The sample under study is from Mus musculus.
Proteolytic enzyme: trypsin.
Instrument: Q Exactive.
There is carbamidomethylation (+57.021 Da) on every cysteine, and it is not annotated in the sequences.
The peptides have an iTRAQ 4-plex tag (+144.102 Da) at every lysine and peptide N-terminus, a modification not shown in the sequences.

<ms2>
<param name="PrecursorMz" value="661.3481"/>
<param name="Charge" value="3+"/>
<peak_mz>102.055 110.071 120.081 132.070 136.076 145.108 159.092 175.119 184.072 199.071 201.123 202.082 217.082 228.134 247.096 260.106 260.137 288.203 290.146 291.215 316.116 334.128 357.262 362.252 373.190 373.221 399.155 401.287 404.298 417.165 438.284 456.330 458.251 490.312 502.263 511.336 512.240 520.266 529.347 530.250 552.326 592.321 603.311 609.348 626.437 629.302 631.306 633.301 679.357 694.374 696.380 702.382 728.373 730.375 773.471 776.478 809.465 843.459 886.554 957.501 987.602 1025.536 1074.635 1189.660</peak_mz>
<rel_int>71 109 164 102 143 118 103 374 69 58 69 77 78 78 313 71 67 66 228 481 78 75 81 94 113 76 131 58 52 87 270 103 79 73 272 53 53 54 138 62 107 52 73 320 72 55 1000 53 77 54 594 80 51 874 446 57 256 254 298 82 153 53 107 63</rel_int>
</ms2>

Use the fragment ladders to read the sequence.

Precursor (3+) at m/z 661.3481: neutral mass 1981.022 Da.

y ladder, starting at 19.018 for water plus a proton, read from the C-terminus:
y1 291.215: +272.197 = K(+144.10)
y2 438.284: +147.069 = F
y3 552.326: +114.042 = N
y4 609.348: +57.022 = G
y5 696.380: +87.032 = S
y6 809.465: +113.085 = L/I
y8 1025.536: +216.071 = maybe D + T, or E + S; order not shown
Last y ion to MH+: 956.49 = a gap, not read here

Start at 1.007 (a proton) and follow the b series from the N-terminus:
b1 260.137: +259.130 = D with the terminal +144.10
b2 373.221: +113.084 = L/I
b3 502.263: +129.042 = E
b4 631.306: +129.043 = E
b5 730.375: +99.069 = V
b6 843.459: +113.084 = L/I
b7 957.501: +114.042 = N

Together the steps give DLEEVLN[216.071]LSGNFK, with each open stretch written as its mass. I and L are not distinguished.

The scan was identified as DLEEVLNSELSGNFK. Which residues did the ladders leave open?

- SE: calculated 216.075, observed 216.071
The whole peptide comes to 1981.025 Da, against 1981.022 measured.

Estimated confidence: near certain, 99%
Labelled peaks: 102.055 is imm E; 120.081 is imm F; 145.108 is whole tag; 184.072 is internal-NS-H2O; 199.071 is internal-SE-H2O; 201.123 is internal-LS; 202.082 is internal-NS; 217.082 is internal-SE; 228.134 is internal-LN; 260.137 is b_1; 291.215 is y_1; 373.221 is b_2; 438.284 is y_2; 502.263 is b_3; 552.326 is y_3; 592.321 is y_4-NH3; 603.311 is a_4; 609.348 is y_4; 631.306 is b_4; 679.357 is y_5-NH3; 696.380 is y_5; 702.382 is a_5; 730.375 is b_5; 809.465 is y_6; 843.459 is b_6; 957.501 is b_7; 1025.536 is y_8